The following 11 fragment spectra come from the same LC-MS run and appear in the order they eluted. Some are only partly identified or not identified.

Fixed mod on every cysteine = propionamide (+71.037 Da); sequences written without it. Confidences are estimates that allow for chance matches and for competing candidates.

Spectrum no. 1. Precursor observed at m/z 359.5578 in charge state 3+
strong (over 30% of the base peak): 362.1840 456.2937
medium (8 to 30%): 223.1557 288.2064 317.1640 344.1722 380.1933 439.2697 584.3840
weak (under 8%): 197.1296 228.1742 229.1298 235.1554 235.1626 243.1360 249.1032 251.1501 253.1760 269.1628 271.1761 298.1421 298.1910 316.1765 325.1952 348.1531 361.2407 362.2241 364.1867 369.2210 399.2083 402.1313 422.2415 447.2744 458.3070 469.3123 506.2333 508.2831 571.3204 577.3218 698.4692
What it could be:
- HLEIKPAIR, probability 0.98
PTMs: none | Formula: C49H85N15O12 | Error: +1.3 ppm | Share of listed intensity explained: 71% | Cleavages seen: 5 of 8 | Order not fixed by the main ion series: H1-L2, P6-A7, I8-R9
Peaks accounted for: 223.1557 a2 | 243.1360 internal LE | 251.1501 b2 | 271.1761 y2-NH3 | 288.2064 y2 | 362.1840 b3-H2O | 380.1933 b3 | 439.2697 y4-NH3 | 456.2937 y4 | 584.3840 y5

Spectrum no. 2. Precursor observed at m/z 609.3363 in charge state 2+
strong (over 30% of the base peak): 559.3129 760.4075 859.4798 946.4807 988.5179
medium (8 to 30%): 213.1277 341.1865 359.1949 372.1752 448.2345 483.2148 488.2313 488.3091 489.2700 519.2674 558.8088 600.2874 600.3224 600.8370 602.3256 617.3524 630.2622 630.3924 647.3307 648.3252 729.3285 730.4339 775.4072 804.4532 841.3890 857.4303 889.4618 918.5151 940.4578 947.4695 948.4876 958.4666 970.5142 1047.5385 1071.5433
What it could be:
- TKEELEEVIK, probability 0.99
PTMs: none | Formula: C53H92N12O20 | Error: +2.4 ppm | Share of listed intensity explained: 48% | Cleavages seen: 8 of 9 | Order not fixed by the main ion series: E7-V8
Peaks accounted for: 341.1865 b3-H2O | 359.1949 b3 | 372.1752 internal EEL | 488.2313 b4 | 488.3091 y4 | 558.8088 y9++ | 600.3224 precursor-H2O++ | 617.3524 y5 | 730.4339 y6 | 841.3890 b7-H2O | 859.4798 y7 | 940.4578 b8-H2O | 958.4666 b8 | 970.5142 y8-H2O | 988.5179 y8 | 1071.5433 b9

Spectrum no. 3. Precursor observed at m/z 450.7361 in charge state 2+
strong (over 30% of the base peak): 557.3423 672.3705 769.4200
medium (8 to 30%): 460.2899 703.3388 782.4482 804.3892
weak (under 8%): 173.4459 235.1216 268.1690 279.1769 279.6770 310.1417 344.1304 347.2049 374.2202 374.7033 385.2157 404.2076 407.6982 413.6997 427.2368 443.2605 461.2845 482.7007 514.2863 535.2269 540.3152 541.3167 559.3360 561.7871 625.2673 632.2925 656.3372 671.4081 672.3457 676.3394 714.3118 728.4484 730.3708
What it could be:
- MPDPITAR, probability 0.99
PTMs: none | Formula: C38H65N11O12S | Error: +4.6 ppm | Share of listed intensity explained: 62% | Cleavages seen: 5 of 7 | Order not fixed by the main ion series: T6-R8
Peaks accounted for: 279.1769 y5++ | 310.1417 internal PDP | 344.1304 b3 | 347.2049 y3 | 385.2157 y7++ | 443.2605 y4-NH3 | 460.2899 y4 | 540.3152 y5-NH3 | 557.3423 y5 | 672.3705 y6 | 769.4200 y7

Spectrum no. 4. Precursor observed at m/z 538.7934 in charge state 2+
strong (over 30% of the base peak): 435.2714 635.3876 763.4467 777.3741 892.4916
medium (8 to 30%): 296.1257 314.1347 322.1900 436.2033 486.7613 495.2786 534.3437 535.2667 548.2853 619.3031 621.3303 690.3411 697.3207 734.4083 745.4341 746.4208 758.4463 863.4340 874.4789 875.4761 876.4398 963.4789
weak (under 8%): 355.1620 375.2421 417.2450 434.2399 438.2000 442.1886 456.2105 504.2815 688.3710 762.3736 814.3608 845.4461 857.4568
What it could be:
- SPEQTVIFR, probability 0.99
PTMs: none | Formula: C48H77N13O15 | Error: +5.6 ppm | Share of listed intensity explained: 65% | Cleavages seen: 7 of 8 | Order not fixed by the main ion series: F8-R9
Peaks accounted for: 296.1257 b3-H2O | 314.1347 b3 | 322.1900 y2 | 355.1620 internal PEQ | 435.2714 y3 | 442.1886 b4 | 456.2105 internal PEQT | 486.7613 y8-NH3++ | 495.2786 y8++ | 534.3437 y4 | 635.3876 y5 | 745.4341 y6-H2O | 746.4208 y6-NH3 | 763.4467 y6 | 874.4789 y7-H2O | 875.4761 y7-NH3 | 892.4916 y7

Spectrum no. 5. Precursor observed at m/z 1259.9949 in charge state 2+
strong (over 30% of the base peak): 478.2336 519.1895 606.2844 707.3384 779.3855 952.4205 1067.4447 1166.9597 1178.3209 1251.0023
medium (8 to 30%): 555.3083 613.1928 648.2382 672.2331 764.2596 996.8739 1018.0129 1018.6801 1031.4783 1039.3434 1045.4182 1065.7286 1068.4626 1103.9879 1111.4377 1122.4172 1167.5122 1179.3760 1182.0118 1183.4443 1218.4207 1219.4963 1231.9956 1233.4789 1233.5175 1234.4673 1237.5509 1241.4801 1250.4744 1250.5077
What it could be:
- NADMSEDM[Oxidation]QQDAVDCATQAMEK picked at isotope +1, probability 0.35
- NADMSEDM[Oxidation]Q[Deamidated]QDAVDCATQAMEK, probability 0.20
- N[Deamidated]ADMSEDM[Oxidation]QQDAVDCATQAMEK, probability 0.20
- NADMSEDM[Oxidation]QQ[Deamidated]DAVDCATQAMEK, probability 0.05
Peaks accounted for under the best match: 478.2336 y4 | 519.1895 b5 | 606.2844 y5 | 648.2382 b6 | 707.3384 y6 | 952.4205 y8 | 1067.4447 y9 | 1166.9597 y20++ | 1237.5509 y11 | 1250.4744 precursor-H2O++ | 1251.0023 precursor-NH3++

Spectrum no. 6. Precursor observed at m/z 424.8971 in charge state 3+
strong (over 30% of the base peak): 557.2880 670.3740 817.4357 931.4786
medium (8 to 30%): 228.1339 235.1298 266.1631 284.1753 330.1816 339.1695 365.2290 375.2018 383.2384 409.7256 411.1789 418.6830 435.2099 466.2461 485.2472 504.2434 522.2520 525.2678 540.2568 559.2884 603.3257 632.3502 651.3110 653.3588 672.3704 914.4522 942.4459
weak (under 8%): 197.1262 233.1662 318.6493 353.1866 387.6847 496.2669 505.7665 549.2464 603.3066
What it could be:
- VEINFLCVHK, probability 0.99
PTMs: only the fixed ones | Formula: C58H93N15O15S | Error: -0.1 ppm | Share of listed intensity explained: 64% | Cleavages seen: 6 of 9 | Order not fixed by the main ion series: V1-I3, H9-K10
Peaks accounted for: 228.1339 internal IN | 266.1631 y2-H2O | 284.1753 y2 | 365.2290 y3-H2O | 375.2018 internal INF | 383.2384 y3 | 411.1789 internal CVH | 466.2461 y7++ | 504.2434 internal EINF | 540.2568 y4-NH3 | 549.2464 internal NFLC | 557.2880 y4 | 603.3066 b5 | 670.3740 y5 | 817.4357 y6 | 914.4522 y7-NH3 | 931.4786 y7

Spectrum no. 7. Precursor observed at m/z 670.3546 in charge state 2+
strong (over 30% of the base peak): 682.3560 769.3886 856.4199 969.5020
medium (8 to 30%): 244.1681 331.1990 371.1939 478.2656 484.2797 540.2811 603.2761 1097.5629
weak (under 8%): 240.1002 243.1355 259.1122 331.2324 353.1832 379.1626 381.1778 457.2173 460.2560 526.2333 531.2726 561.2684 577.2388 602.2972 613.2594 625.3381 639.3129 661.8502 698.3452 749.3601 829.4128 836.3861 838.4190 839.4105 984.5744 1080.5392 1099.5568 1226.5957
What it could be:
- IEQLSSGFFSPK, probability 0.99
PTMs: none | Formula: C62H94N14O19 | Error: +9.5 ppm | Share of listed intensity explained: 83% | Cleavages seen: 10 of 11 | Order not fixed by the main ion series: P11-K12
Peaks accounted for: 243.1355 b2 | 244.1681 y2 | 331.1990 y3 | 353.1832 b3-H2O | 371.1939 b3 | 379.1626 internal SSGF | 460.2560 y4-H2O | 478.2656 y4 | 484.2797 b4 | 540.2811 y10-H2O++ | 625.3381 y5 | 682.3560 y6 | 698.3452 b7-NH3 | 769.3886 y7 | 838.4190 y8-H2O | 856.4199 y8 | 969.5020 y9 | 1080.5392 y10-NH3 | 1097.5629 y10 | 1226.5957 y11

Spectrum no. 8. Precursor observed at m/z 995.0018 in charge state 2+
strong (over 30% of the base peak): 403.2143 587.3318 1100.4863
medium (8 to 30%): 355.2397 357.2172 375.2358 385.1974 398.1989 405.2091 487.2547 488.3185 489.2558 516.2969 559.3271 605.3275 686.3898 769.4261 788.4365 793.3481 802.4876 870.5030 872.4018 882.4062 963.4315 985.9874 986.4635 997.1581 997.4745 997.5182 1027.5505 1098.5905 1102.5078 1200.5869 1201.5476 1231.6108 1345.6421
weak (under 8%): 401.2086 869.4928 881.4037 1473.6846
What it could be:
- LLQNCNDDSLN[Deamidated]VALPMR picked at isotope +1, probability 0.75
Peaks accounted for: 355.2397 b3 | 403.2143 y3 | 516.2969 y4 | 587.3318 y5 | 686.3898 y6 | 872.4018 b7 | 881.4037 y15++ | 985.9874 precursor-NH3++ | 1231.6108 y11 | 1345.6421 y12

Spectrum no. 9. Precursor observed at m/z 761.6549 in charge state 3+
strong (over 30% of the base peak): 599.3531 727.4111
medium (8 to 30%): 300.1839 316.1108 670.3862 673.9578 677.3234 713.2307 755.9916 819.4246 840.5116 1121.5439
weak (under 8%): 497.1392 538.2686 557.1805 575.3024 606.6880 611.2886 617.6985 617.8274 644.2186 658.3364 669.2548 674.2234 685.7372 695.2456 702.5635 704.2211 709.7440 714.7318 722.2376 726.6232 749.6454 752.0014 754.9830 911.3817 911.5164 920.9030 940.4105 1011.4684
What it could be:
- EGEAGGDAGQGGGFEALGAPLDVR, carrying an iron(III) ion in place of three protons (+52.911 Da) at an undetermined site, probability 0.40
Peaks accounted for: 300.1839 y5++ | 316.1108 b3 | 599.3531 y5 | 669.2548 b8-H2O | 670.3862 y6 | 727.4111 y7 | 755.9916 precursor-NH3+++ | 911.3817 y19-H2O++ | 911.5164 y9 | 940.4105 y20-NH3++

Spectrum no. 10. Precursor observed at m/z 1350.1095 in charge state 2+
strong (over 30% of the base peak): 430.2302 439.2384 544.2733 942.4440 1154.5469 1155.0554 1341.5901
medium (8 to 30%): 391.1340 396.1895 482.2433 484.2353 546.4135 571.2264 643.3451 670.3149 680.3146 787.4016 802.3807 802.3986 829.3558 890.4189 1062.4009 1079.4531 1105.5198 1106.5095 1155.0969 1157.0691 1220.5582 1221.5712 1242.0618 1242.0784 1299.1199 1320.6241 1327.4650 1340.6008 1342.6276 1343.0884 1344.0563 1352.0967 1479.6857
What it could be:
- DTCPPLMLYN[Deamidated]PTTYQMDVNPEGK, probability 0.80
- DTCPPLMLYNPTTYQMDVNPEGK picked at isotope +1, probability 0.05
Deamidation and a 13C precursor both add about 1 Da.
Peaks accounted for under the best match: 391.1340 b3 | 430.2302 y4 | 439.2384 internal PPLM | 482.2433 internal CPPL | 544.2733 y5 | 643.3451 y6 | 680.3146 b6-H2O | 829.3558 b7 | 942.4440 b8 | 1105.5198 b9 | 1106.5095 y19++ | 1155.0554 y20++ | 1242.0618 y21++ | 1341.5901 precursor-NH3++ | 1479.6857 y13

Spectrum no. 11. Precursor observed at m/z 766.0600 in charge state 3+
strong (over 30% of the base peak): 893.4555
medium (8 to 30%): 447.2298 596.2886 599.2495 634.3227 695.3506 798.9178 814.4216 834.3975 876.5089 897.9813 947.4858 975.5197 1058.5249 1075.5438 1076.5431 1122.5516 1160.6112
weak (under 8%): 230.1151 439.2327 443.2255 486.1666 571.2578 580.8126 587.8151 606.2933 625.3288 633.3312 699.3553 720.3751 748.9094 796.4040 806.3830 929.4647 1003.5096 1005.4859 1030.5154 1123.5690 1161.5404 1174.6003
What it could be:
- LDFGSLSNLQVTQPTVGMNFK, probability 0.90
PTMs: none | Formula: C102H162N26O32S | Error: +0.5 ppm | Share of listed intensity explained: 60% | Cleavages seen: 9 of 20 | Order not fixed by the main ion series: L1-L6, S7-N8, T12-Q13, G17-K21
Peaks accounted for: 230.1151 internal TQ | 443.2255 internal SNLQ | 447.2298 y8++ | 596.2886 y5 | 633.3312 b6 | 695.3506 y6 | 796.4040 y7 | 834.3975 b8 | 893.4555 y8 | 929.4647 b9-H2O | 947.4858 b9 | 1003.5096 y9-H2O | 1058.5249 b10-NH3 | 1075.5438 b10 | 1076.5431 b10 isotope | 1122.5516 y10 | 1174.6003 b11

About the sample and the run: The biological source of the sample is Homo sapiens. The digestion used trypsin. Acquired on timsTOF Pro.